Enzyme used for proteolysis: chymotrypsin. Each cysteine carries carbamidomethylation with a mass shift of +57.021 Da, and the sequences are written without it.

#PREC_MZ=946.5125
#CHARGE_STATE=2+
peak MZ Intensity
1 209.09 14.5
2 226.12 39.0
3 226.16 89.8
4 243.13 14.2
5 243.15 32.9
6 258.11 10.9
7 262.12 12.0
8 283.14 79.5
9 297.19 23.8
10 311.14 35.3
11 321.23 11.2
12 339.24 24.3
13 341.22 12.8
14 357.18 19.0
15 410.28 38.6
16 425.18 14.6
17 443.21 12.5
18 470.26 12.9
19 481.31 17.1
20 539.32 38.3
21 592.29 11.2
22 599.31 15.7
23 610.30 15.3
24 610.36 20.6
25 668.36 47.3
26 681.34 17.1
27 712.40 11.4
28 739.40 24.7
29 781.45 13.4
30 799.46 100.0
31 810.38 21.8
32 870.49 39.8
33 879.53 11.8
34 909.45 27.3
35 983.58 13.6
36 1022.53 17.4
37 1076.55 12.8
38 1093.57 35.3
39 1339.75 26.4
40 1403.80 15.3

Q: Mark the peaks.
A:
- y7, 799.46
- y8 +A, 870.49
- y9 +I, 983.58
- y13, 1339.75
- b2 +YF, 311.14
- b3 +N, 425.18
- b5 +KG, 610.30
- b6 +A, 681.34
- b7 +E, 810.38
- b8 +V, 909.45
- b9 +I, 1022.53
- b10 +A, 1093.57
- y2-H2O, 243.13
- y4-H2O, 443.21
- y7-H2O, 781.45
- b5-H2O, 592.29
- b10-NH3, 1076.55
- a2, 283.14
- internal PK, 226.16
- internal NK, 243.15
- internal GAE, 258.11
- internal FN, 262.12
- internal APK, 297.19
- internal PKL, 339.24
- internal GAEV, 357.18
- internal IAPK, 410.28
- internal PKLAE, 539.32
- internal PKLAEE, 668.36

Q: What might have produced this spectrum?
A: {"YFNKGAEVIAPKLAEEL": 0.99}